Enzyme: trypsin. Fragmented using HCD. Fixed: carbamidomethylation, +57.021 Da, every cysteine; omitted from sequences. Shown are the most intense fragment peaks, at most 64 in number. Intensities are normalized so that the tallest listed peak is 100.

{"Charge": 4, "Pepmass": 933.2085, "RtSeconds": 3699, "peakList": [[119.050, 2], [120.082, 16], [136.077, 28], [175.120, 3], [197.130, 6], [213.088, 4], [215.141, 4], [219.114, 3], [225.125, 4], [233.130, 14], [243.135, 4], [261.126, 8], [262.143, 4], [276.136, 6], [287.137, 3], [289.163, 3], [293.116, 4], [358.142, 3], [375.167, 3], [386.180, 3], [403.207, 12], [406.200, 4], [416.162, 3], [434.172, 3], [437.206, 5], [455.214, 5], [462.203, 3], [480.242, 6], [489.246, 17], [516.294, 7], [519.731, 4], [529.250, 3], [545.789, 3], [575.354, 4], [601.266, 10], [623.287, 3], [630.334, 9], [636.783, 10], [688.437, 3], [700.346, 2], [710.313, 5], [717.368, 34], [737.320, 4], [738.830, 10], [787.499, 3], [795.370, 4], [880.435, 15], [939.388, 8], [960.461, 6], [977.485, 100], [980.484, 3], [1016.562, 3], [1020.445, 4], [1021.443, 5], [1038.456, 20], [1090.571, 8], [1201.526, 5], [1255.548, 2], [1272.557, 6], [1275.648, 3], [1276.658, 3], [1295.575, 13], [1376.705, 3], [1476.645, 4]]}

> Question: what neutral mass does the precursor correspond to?
Computed: 3728.805 Da. Method: (m/z − 1.00728) × 4.

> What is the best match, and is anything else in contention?
1) NPYSFQSDVYAFGIVLYELM(ox)TGQLPYSNINNR [firm, 99%]

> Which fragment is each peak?
175.120 y1+; 289.163 y2+; 403.207 y3+; 516.294 y4+; 630.334 y5+; 717.368 y6+; 880.435 y7+; 977.485 y8+; 489.246 y8++; 1090.571 y9+; 545.789 y9++; 1275.648 y11+; 1376.705 y12+; 375.167 b3+; 462.203 b4+; 737.320 b6+; 939.388 b8+; 1038.456 b9+; 1201.526 b10+; 1272.557 b11+; 1476.645 b13+; 386.180 y3-NH3+; 700.346 y6-NH3+; 960.461 y8-NH3+; 480.242 y8-H2O++; 358.142 b3-NH3+; 1020.445 b9-H2O+; 1021.443 b9-NH3+; 1255.548 b11-NH3+; 215.141 int. EL-CO; 219.114 int. AF; 225.125 int. EL-H2O; 233.130 int. PY-CO; 243.135 int. EL; 261.126 int. PY; 276.136 int. FQ; 287.137 int. TGQ; 293.116 int. YE; 406.200 int. LYE; 434.172 int. M(ox)TGQ; 623.287 int. PYSFQ; 120.082 F immonium; 136.077 Y immonium; 1276.658 y11+ isotope

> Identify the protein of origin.
Serine/threonine-protein kinase B-raf (BRAF, P15056), residues 631 to 662.

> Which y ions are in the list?
y1, y2, y3, y4, y5, y6, y7, y8, y9, y11 and y12.

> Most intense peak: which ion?
The ion at m/z 977.485 is y8+, corresponding to the last 8 residues (PYSNINNR), charge 1+.